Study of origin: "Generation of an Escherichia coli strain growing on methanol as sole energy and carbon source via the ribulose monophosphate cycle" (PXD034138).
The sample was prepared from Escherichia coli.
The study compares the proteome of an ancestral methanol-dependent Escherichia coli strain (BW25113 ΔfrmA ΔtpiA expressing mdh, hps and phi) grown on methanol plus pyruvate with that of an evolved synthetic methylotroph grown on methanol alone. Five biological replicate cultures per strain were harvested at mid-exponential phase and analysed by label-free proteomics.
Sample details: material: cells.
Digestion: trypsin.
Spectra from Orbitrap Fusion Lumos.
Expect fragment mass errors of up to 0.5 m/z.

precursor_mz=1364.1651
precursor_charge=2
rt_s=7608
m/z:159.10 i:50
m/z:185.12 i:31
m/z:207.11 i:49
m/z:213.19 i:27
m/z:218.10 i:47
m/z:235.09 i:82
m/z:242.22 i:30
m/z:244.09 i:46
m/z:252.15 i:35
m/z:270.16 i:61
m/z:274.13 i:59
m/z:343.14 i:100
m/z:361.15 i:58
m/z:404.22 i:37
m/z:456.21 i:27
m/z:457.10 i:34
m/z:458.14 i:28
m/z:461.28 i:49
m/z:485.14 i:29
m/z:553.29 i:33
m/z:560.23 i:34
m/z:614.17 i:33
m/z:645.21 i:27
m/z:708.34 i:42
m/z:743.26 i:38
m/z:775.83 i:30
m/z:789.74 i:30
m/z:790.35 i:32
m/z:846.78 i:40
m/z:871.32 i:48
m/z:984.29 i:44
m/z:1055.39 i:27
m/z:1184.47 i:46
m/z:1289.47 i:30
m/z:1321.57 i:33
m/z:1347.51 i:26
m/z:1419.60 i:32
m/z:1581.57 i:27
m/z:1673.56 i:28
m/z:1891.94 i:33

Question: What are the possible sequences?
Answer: IC[Carbamidomethyl]SIPHPSYHEEQLAEYIVGWAK, 0.99

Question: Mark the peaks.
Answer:
| m/z | ion |
|---|---|
| 159.10 | W immonium |
| 218.10 | y2 |
| 274.13 | b2 |
| 343.14 | b3-18 |
| 361.15 | b3 |
| 404.22 | y3 |
| 456.21 | b4-18 |
| 461.28 | y4 |
| 553.29 | b5-18 |
| 560.23 | y5 |
| 708.34 | b6 |
| 789.74 | b13^2 |
| 1055.39 | b9 |
| 1184.47 | y20^2 |
| 1321.57 | b11 |
| 1891.94 | b16 |

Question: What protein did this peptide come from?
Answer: Cytosol non-specific dipeptidase (pepD, P15288), residues 19 to 41.